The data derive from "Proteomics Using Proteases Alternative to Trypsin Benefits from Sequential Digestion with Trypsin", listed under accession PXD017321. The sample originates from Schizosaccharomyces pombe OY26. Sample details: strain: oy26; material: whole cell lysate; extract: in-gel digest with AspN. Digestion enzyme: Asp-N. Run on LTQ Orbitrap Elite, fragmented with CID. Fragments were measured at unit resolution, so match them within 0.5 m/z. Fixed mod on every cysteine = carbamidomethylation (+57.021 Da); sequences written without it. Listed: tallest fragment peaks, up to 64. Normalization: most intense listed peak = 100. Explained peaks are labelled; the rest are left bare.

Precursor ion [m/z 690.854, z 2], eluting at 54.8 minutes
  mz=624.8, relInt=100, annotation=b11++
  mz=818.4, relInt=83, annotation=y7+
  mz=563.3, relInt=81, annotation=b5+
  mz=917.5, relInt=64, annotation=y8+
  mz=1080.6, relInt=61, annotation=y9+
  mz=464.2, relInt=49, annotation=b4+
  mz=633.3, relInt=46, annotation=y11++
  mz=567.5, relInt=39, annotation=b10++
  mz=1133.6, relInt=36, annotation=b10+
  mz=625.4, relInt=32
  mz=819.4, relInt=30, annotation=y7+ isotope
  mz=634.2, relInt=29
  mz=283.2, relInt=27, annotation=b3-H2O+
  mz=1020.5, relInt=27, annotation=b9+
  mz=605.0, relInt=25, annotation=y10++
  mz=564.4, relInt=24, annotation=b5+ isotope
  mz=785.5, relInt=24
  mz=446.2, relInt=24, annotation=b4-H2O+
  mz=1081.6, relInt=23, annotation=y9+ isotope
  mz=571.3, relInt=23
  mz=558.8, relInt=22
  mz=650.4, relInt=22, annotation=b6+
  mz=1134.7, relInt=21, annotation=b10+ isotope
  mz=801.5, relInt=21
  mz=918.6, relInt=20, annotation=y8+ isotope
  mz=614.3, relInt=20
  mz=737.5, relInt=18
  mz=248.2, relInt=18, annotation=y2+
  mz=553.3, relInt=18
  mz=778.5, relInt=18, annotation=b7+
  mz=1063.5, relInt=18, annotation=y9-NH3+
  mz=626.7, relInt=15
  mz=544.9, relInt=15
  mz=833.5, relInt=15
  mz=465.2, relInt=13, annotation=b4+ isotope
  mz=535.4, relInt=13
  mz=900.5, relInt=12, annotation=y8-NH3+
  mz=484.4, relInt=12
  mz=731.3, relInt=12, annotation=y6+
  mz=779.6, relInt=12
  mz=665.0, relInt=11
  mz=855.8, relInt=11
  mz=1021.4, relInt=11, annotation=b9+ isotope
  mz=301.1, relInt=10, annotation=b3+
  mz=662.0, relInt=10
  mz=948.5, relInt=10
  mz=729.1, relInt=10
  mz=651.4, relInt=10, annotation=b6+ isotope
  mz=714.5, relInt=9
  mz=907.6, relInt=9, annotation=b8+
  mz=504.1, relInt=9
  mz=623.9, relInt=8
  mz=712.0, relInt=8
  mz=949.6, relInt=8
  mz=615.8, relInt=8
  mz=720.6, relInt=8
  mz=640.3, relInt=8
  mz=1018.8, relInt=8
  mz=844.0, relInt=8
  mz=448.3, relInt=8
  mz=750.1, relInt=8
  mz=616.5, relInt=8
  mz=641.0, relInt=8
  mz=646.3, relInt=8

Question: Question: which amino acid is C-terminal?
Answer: N, that is, asparagine.

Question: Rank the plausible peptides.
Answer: {"DGKYVSKELIDN": 0.99}